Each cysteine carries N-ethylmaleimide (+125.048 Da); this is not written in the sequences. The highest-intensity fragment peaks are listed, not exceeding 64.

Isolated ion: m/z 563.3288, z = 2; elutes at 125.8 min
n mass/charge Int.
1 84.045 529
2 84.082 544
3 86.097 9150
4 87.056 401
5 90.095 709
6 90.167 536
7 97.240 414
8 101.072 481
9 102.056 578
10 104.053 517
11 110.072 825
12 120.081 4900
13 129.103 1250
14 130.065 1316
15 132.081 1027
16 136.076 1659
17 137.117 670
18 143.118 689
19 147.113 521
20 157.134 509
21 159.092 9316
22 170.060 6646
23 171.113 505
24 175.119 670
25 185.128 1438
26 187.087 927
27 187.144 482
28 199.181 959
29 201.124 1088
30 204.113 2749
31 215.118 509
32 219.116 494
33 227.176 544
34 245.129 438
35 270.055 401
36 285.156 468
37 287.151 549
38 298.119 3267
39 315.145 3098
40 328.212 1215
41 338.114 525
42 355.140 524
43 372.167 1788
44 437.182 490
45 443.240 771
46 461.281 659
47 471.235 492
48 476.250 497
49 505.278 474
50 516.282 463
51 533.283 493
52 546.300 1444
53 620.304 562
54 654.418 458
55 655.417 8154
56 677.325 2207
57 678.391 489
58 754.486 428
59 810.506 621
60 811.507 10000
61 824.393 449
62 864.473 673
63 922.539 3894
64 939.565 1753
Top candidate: WQGVPFILR(+10)
ID confidence: 99%
Theoretical neutral mass: 1124.6370 Da
Protein: Glucose-6-phosphate 1-dehydrogenase (G6pd, P12646)
Position in protein: 354-362
Taxon: Drosophila melanogaster
Neutral mass: 1124.643 Da
Order not shown by the fragments: P5-L8
Assigned peaks: 84.045 is imm. Q-NH3, 86.097 is imm. L/I, 101.072 is imm. Q, 120.081 is imm. F, 159.092 is imm. W, 185.128 is y1, 199.181 is int(IL-CO), 227.176 is int(IL), 245.129 is int(PF), 285.156 is int(QGV), 287.151 is a2, 298.119 is b2-NH3, 315.145 is b2, 328.212 is y5 2+, 355.140 is b3-NH3, 372.167 is b3, 443.240 is a4, 471.235 is b4, 655.417 is y5, 754.486 is y6, 811.507 is y7, 922.539 is y8-NH3, 939.565 is y8

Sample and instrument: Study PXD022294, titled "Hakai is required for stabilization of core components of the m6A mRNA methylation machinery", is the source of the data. The analysed material came from Drosophila melanogaster. Sample details: strain: S2R+; material: cells; silac mix: Hakai knockdown (heavy) vs lacZ control knockdown (light), forward. Proteolysis was carried out with trypsin. Spectra from Q Exactive Plus, fragmentation method HCD.